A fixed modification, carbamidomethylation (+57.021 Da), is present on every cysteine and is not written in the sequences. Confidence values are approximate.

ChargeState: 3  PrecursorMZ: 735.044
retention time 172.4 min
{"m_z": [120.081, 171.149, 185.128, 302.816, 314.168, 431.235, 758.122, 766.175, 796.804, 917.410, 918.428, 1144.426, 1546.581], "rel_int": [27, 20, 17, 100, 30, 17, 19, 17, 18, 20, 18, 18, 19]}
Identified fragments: y5 (431.235), y9 (917.410), b3 (314.168), a2 (171.149), imm. F (120.081)
Top candidate: VVDLINMFALAVNEENAAGGR
Match confidence: uncertain, 60%
Could also be: another sequence or form - uncertain, 40%
Neutral mass: 2202.110 Da

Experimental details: Species listed for the study: Candida albicans and Proteus mirabilis HI4320. Experimental condition: strain: HI4320; medium: KBM cell culture medium; treatment: none (unconditioned medium); time: 5 h. Protease used: trypsin. The experiment used Q Exactive HF as its mass spectrometer.